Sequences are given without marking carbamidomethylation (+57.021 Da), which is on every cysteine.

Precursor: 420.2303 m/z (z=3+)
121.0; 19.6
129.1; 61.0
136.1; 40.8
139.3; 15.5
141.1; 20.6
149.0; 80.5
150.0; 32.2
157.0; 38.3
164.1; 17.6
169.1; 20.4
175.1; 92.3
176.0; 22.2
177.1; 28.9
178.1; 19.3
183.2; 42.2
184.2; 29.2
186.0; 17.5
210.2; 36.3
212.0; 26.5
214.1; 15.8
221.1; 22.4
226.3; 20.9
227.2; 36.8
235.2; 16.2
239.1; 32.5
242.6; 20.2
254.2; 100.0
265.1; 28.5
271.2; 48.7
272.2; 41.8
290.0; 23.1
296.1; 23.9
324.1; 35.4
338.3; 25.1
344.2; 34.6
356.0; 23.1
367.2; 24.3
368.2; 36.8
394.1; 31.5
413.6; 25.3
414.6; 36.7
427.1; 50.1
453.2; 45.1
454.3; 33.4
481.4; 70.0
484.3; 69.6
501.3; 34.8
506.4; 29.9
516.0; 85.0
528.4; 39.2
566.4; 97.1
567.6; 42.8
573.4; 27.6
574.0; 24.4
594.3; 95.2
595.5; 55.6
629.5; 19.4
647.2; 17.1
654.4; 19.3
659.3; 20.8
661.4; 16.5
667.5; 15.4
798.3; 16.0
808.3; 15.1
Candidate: NRPILHTHDR [99%]
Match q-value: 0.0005
Protein: Acyl-CoA dehydrogenase (MSMEG_1387, A0QS85)
Protein positions: 72-81
Precursor neutral mass: 1257.669 Da
Stretches of unproven order: N1-R2
Identified fragments:
121.0; 19.6 [?]
129.1; 61.0 [?]
136.1; 40.8 [b2^2]
139.3; 15.5 [?]
141.1; 20.6 [?]
149.0; 80.5 [?]
150.0; 32.2 [?]
157.0; 38.3 [y1-18]
164.1; 17.6 [?]
169.1; 20.4 [?]
175.1; 92.3 [y1]
176.0; 22.2 [?]
177.1; 28.9 [?]
178.1; 19.3 [?]
183.2; 42.2 [?]
184.2; 29.2 [?]
186.0; 17.5 [?]
210.2; 36.3 [?]
212.0; 26.5 [?]
214.1; 15.8 [y3^2]
221.1; 22.4 [?]
226.3; 20.9 [?]
227.2; 36.8 [?]
235.2; 16.2 [?]
239.1; 32.5 [?]
242.6; 20.2 [?]
254.2; 100.0 [?]
265.1; 28.5 [?]
271.2; 48.7 [b2]
272.2; 41.8 [?]
290.0; 23.1 [y2]
296.1; 23.9 [?]
324.1; 35.4 [?]
338.3; 25.1 [?]
344.2; 34.6 [?]
356.0; 23.1 [?]
367.2; 24.3 [?]
368.2; 36.8 [b3]
394.1; 31.5 [?]
413.6; 25.3 [?]
414.6; 36.7 [prec-18^3]
427.1; 50.1 [y3]
453.2; 45.1 [?]
454.3; 33.4 [?]
481.4; 70.0 [b4]
484.3; 69.6 [?]
501.3; 34.8 [?]
506.4; 29.9 [?]
516.0; 85.0 [?]
528.4; 39.2 [y4]
566.4; 97.1 [?]
567.6; 42.8 [?]
573.4; 27.6 [?]
574.0; 24.4 [?]
594.3; 95.2 [b5]
595.5; 55.6 [?]
629.5; 19.4 [?]
647.2; 17.1 [?]
654.4; 19.3 [?]
659.3; 20.8 [?]
661.4; 16.5 [?]
667.5; 15.4 [?]
798.3; 16.0 [?]
808.3; 15.1 [?]

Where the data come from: Sample: Mycolicibacterium smegmatis. Recorded for this sample: material: whole cells; medium: Middlebrook 7H9; time: mid-exponential phase (OD600 0.8); genotype: wild type. Enzyme used for proteolysis: trypsin. MS instrument: Orbitrap Fusion. MS2 resolution: low (0.5 m/z tolerance).